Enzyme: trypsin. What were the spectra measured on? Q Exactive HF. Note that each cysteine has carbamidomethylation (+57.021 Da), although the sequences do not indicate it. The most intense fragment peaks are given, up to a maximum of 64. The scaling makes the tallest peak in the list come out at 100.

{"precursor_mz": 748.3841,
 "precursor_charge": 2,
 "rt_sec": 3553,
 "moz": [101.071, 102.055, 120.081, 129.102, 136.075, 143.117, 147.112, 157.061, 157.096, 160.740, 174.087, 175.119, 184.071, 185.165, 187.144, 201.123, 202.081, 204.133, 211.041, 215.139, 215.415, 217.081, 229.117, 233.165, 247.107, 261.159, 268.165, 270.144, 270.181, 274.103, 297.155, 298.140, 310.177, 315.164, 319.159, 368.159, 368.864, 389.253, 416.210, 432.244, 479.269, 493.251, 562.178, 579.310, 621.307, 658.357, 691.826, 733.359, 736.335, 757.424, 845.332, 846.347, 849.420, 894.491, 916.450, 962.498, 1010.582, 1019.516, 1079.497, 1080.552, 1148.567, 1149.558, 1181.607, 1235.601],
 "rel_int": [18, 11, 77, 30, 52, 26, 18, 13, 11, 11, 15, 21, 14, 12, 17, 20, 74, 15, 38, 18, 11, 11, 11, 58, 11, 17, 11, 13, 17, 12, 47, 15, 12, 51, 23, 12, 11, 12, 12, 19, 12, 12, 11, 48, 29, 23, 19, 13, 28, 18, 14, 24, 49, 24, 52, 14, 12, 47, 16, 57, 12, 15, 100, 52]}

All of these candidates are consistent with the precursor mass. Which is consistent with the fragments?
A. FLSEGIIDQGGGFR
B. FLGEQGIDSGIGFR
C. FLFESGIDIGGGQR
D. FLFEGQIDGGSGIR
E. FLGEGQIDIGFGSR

A, namely FLSEGIIDQGGGFR. Matching the b and y ions to the spectrum gives 10 for A, 3 for B, 3 for C, 3 for D and 3 for E.

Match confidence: very strong, 99%
Labelled peaks:
101.07: imm Q
102.06: imm E
120.08: imm F
175.12: y1
233.17: a2
261.16: b2
274.10: internal SEG
416.21: y8-18(2+)
493.25: y5
621.31: y6
736.34: y7
849.42: y8
962.50: y9
1019.52: y10
1148.57: y11
1235.60: y12